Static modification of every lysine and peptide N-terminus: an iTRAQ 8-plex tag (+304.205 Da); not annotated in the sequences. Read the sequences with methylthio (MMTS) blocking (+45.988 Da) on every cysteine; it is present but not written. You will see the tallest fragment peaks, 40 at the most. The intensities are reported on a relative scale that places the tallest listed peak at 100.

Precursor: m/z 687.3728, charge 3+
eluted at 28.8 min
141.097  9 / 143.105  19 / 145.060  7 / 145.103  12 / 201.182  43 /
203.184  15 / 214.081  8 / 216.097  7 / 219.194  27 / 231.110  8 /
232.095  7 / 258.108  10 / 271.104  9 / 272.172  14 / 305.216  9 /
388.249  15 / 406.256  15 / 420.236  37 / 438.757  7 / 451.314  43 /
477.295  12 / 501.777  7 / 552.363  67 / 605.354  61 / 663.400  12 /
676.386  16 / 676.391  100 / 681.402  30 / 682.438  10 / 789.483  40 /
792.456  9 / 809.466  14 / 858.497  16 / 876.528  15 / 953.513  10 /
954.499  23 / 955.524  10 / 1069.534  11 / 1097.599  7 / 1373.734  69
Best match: TAQALSSGSGSQETK (99%)
PTMs: only the fixed ones
Formula: C71[13C]14H146N24[15N]2O32
Theoretical neutral mass: 2059.1007 Da
Precursor error: -2.0 ppm
Share of listed intensity explained: 52%
Backbone bonds with an ion: 10 of 14
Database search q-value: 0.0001
Organism: Homo sapiens
Observed mass: 2059.097 Da
Fragment matches: 145.060: internal SG, 216.097: internal SQ, 258.108: internal QE, 406.256: b(1), 451.314: y(1), 477.295: b(2), 552.363: y(2), 605.354: b(3), 663.400: y(3)-H2O, 676.391: b(4), 681.402: y(3), 789.483: b(5), 809.466: y(4), 858.497: b(6)-H2O, 953.513: y(6)

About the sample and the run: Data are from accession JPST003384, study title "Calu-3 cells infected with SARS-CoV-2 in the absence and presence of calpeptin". The sample was sourced from Homo sapiens. Recorded for this sample: strain: Calu-3; material: cells. Protease: trypsin. Instrument used: TripleTOF 5600.